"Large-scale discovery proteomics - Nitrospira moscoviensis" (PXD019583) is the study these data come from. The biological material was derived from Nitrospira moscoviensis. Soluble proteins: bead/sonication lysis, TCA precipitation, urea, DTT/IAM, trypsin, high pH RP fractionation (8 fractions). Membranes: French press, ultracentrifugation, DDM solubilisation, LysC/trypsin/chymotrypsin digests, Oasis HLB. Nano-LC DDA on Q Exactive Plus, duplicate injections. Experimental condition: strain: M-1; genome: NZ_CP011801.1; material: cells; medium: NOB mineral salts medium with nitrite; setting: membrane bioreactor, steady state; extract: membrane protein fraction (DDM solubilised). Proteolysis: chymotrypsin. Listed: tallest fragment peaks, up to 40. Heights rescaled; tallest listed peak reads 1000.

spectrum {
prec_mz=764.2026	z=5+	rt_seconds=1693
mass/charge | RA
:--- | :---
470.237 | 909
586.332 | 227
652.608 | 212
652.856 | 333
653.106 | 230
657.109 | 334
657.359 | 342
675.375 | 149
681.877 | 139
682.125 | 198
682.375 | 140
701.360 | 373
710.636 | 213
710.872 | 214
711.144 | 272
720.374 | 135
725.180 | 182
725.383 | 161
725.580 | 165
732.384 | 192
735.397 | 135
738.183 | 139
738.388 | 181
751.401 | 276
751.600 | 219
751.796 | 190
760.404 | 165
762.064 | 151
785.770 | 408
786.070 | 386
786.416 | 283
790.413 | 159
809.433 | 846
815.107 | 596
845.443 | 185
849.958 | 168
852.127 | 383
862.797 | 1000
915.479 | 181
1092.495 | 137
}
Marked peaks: 586.332 [b5] | 701.360 [b6] | 735.397 [b12++] | 738.388 [b19+++] | 760.404 [precursor-H2O^5] | 762.064 [b20+++] | 809.433 [b22+++] | 852.127 [b23+++] | 1092.495 [y10]
Candidate sequences:
1) RVKSDDLERKLETARQESAAAAKAVDDANKQM[Oxidation]AAL isolated at M+1, probability 60%
2) anything else, probability 40%